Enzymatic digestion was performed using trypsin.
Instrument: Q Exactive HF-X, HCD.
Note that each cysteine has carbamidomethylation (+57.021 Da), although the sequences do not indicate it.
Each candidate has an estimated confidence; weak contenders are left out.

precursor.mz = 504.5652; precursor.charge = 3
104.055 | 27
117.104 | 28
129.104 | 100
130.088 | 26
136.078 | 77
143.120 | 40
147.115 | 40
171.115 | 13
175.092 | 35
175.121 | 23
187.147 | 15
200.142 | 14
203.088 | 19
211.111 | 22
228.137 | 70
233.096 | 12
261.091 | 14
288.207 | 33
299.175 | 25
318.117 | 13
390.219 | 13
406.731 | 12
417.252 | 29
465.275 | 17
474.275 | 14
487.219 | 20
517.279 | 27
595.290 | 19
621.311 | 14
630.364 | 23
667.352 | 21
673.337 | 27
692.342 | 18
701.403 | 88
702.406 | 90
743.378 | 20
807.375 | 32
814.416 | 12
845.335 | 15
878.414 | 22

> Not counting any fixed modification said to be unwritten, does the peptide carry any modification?
Yes. Modification(s): deamidation on N4.

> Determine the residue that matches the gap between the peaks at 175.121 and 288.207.
The gap equals 113.086 and corresponds to leucine or isoleucine (L/I), which has a residue mass of 113.084.

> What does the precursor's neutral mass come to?
Taking the proton mass 1.00728 off the m/z and then multiplying by 3 gives 1510.674 Da.

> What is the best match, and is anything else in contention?
AKGN[Deamidated]DEDNYSELR 85% or AKGNDEDN[Deamidated]YSELR 10%

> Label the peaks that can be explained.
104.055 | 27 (unknown)
117.104 | 28 (unknown)
129.104 | 100 (unknown)
130.088 | 26 (unknown)
136.078 | 77 (immonium Y)
143.120 | 40 (unknown)
147.115 | 40 (unknown)
171.115 | 13 (unknown)
175.092 | 35 (unknown)
175.121 | 23 (y1)
187.147 | 15 (unknown)
200.142 | 14 (b2)
203.088 | 19 (unknown)
211.111 | 22 (unknown)
228.137 | 70 (unknown)
233.096 | 12 (unknown)
261.091 | 14 (unknown)
288.207 | 33 (y2)
299.175 | 25 (unknown)
318.117 | 13 (unknown)
390.219 | 13 (unknown)
406.731 | 12 (unknown)
417.252 | 29 (y3)
465.275 | 17 (unknown)
474.275 | 14 (unknown)
487.219 | 20 (b5)
517.279 | 27 (unknown)
595.290 | 19 (unknown)
621.311 | 14 (unknown)
630.364 | 23 (unknown)
667.352 | 21 (y5)
673.337 | 27 (unknown)
692.342 | 18 (unknown)
701.403 | 88 (unknown)
702.406 | 90 (unknown)
743.378 | 20 (unknown)
807.375 | 32 (unknown)
814.416 | 12 (unknown)
845.335 | 15 (b8)
878.414 | 22 (y7-H2O)

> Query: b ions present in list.
b2, b5 and b8.

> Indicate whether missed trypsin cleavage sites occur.
Missed cleavages: 1; C-terminal to K2.

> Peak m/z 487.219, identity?
The ion b5 gives the peak at m/z 487.219; it corresponds to the first 5 residues (AKGND), charge 1+.